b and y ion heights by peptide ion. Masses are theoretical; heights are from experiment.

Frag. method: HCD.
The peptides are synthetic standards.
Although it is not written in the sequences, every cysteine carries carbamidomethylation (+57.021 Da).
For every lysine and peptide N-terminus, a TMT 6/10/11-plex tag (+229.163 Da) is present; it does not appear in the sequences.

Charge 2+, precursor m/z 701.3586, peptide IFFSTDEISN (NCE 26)
  133.061 = 0.120 (y1)
  220.093 = 0.370 (y2)
  333.177 = 0.030 (y3)
  343.254 = 0.030 (b1)
  490.323 = 0.040 (b2)
  637.391 = 0.100 (b3)
  724.423 = 0.100 (b4)
  825.471 = 0.120 (b5)
  940.498 = 0.240 (b6)
  1069.540 = 1.000 (b7)
  1182.624 = 0.610 (b8)
  1269.656 = 0.080 (b9)

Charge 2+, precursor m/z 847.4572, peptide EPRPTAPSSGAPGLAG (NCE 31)
  147.076 = 0.030 (y2)
  260.160 = 0.050 (y3)
  317.182 = 0.020 (y4)
  359.213 = 0.310 (b1)
  414.235 = 0.770 (y5)
  485.272 = 0.040 (y6)
  533.298 = 0.020 (b8++)
  542.293 = 0.110 (y7)
  576.814 = 0.020 (b9++)
  605.325 = 0.090 (b10++)
  612.367 = 0.060 (b3)
  640.843 = 0.560 (b11++)
  668.354 = 0.020 (y15++)
  689.370 = 0.100 (b12++)
  717.881 = 1.000 (b13++)
  774.423 = 0.870 (b14++)
  809.941 = 0.570 (b15++)
  813.410 = 0.040 (y10)
  881.504 = 0.070 (b6)
  1065.589 = 0.020 (b8)
  1082.548 = 0.020 (y13)
  1152.621 = 0.020 (b9)
  1209.642 = 0.060 (b10)
  1280.680 = 0.580 (b11)
  1335.702 = 0.180 (y15)
  1434.754 = 0.050 (b13)

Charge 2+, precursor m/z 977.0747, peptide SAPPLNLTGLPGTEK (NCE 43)
  317.202 = 1.000 (b1)
  376.276 = 0.420 (y1)
  388.239 = 0.830 (b2)
  485.292 = 0.150 (b3)
  505.318 = 0.120 (y2)
  582.345 = 0.010 (b4)
  606.366 = 0.070 (y3)
  663.387 = 0.070 (y4)
  695.429 = 0.050 (b5)
  760.440 = 0.640 (y5)
  783.459 = 0.010 (y13++)
  809.472 = 0.100 (b6)
  873.524 = 0.030 (y6)
  922.556 = 0.020 (b7)
  930.546 = 0.050 (y7)
  1023.604 = 0.020 (b8)
  1031.593 = 0.030 (y8)
  1080.625 = 0.030 (b9)
  1144.677 = 0.010 (y9)

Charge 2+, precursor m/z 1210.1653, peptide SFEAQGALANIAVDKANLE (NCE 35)
  261.145 = 0.010 (y2)
  317.202 = 0.460 (b1)
  464.271 = 0.340 (b2)
  593.313 = 1.000 (b3)
  658.375 = 0.050 (y10++)
  664.350 = 0.590 (b4)
  792.409 = 0.520 (b5)
  803.482 = 0.720 (y5)
  849.430 = 0.370 (b6)
  918.509 = 0.300 (y6)
  920.468 = 0.570 (b7)
  978.534 = 0.020 (y17++)
  987.557 = 0.210 (b15++)
  1017.578 = 0.170 (y7)
  1023.075 = 0.150 (b16++)
  1033.552 = 0.350 (b8)
  1080.097 = 0.270 (b17++)
  1088.615 = 0.270 (y8)
  1104.589 = 0.230 (b9)
  1136.639 = 0.070 (b18++)
  1218.632 = 0.210 (b10)
  1315.742 = 0.080 (y10)
  1331.716 = 0.090 (b11)
  1386.779 = 0.080 (y11)
  1402.753 = 0.050 (b12)
  1499.863 = 0.020 (y12)
  1501.821 = 0.020 (b13)
  1616.848 = 0.020 (b14)